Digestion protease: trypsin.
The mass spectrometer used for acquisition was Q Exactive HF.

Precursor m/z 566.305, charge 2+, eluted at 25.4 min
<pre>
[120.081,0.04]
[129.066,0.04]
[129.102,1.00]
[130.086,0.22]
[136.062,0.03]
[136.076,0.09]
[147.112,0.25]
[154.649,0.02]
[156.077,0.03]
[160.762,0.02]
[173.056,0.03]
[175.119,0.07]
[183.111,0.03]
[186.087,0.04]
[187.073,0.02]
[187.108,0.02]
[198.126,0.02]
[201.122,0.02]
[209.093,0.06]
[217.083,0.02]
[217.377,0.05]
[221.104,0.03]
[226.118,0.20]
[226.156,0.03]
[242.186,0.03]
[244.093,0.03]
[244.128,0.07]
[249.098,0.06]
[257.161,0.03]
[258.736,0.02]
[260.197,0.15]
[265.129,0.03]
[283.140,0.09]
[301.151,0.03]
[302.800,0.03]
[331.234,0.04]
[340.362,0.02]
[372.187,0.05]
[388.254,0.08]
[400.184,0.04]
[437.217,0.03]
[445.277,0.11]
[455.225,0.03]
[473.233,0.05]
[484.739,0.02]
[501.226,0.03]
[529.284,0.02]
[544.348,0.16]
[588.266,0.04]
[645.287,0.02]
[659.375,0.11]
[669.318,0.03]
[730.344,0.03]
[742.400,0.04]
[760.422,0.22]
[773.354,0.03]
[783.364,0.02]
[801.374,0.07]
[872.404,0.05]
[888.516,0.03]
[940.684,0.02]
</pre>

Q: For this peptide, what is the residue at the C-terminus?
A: K = lysine.

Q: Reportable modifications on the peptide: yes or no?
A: None to report.

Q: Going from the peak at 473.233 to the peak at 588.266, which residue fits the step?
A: Measured gap 115.033 versus residue mass 115.027: a match to aspartate (D).

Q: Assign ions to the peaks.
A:
129.102  y1-H2O
147.112  y1
760.422  y8
130.086  y1-NH3
544.348  y6
260.197  y2
445.277  y5
659.375  y7
388.254  y4
244.128  internal-DK
801.374  b9
872.404  b10
473.233  b5
372.187  b4
588.266  b6
742.400  y8-H2O
129.066  b2
331.234  y3
186.087  internal-GGA
242.186  y2-H2O
669.318  b7-H2O
888.516  y9
301.151  internal-GDK
244.093  b3
455.225  b5-H2O
173.056  internal-GD
484.739  b11-NH3++
783.364  b9-H2O
217.083  internal-TD

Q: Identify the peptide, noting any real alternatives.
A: AGDKTDVGGALK [very high, 99%]

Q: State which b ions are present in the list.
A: b2, b3, b4, b5, b6, b9 and b10.

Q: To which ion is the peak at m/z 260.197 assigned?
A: The ion at m/z 260.197 is y2, corresponding to the last 2 residues (LK), charge 1+.

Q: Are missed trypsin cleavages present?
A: Missed sites: 1, after K4.